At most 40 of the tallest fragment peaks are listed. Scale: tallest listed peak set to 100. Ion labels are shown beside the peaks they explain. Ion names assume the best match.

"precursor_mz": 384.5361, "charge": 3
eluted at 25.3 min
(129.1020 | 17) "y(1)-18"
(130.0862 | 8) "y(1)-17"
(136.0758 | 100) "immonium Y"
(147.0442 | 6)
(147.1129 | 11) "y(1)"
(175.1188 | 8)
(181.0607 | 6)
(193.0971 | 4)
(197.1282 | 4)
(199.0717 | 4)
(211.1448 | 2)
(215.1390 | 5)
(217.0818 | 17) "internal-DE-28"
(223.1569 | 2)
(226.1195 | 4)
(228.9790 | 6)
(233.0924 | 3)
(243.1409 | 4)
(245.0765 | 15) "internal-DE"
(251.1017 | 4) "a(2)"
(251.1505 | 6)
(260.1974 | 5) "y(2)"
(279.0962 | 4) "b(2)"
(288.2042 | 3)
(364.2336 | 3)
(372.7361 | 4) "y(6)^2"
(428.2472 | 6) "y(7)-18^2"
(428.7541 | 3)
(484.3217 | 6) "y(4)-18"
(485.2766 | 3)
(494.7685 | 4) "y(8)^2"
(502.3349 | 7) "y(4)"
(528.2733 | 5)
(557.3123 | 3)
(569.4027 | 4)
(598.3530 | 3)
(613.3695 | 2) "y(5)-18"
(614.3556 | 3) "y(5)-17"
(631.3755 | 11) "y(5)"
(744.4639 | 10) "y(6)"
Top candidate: YDELENKLK
Chance of being right: 99%
Formula: C51H82N12O18
Monoisotopic mass: 1150.5870 Da
Mass error: -0.5 ppm
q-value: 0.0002
Precursor neutral mass: 1150.586 Da
Residues whose order the peaks leave open: N6-K7

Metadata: The sample: organism: Metallosphaera javensis; material: whole cells; treatment: none (host monoculture). Enzyme used for proteolysis: trypsin. Instrument and fragmentation method: Orbitrap Exploris 480, HCD.